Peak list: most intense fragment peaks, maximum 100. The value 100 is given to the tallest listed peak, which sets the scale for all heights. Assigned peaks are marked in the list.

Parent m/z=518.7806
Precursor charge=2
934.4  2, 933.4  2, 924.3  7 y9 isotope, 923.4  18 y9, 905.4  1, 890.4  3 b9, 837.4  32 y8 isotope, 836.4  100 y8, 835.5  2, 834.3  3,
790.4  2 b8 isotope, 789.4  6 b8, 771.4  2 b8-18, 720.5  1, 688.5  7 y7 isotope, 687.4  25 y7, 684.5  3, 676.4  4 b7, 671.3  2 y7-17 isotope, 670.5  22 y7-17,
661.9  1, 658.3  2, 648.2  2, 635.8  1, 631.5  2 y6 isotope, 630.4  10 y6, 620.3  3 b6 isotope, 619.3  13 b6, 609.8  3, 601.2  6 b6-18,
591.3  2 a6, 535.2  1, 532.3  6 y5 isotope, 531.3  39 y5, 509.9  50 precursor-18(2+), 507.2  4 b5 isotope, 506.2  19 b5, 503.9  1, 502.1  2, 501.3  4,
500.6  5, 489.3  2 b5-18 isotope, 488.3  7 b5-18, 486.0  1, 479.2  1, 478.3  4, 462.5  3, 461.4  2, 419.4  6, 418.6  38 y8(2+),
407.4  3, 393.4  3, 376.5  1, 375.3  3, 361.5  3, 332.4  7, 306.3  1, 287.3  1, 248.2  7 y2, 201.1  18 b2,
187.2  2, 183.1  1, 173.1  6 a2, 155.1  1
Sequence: LSC[Methylthio]GVIGITK
Certainty: 0.99
Modified residues: methylthio (MMTS) blocking on C3
Formula: C44H81N11O13S2
Calculated mass: 1035.5457 Da
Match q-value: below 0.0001
Order not shown by the fragments: none

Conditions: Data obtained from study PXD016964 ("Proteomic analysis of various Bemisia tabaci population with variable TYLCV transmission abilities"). Species: Bemisia tabaci. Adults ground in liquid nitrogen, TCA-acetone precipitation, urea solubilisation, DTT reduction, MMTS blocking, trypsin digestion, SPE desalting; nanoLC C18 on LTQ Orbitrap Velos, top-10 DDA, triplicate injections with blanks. The sample: material: whole adult insects; medium: cotton seedlings. The proteins were cleaved with trypsin. The experiment used LTQ Orbitrap Velos as its mass spectrometer. Fragments were measured at unit resolution, so match them within 0.5 m/z.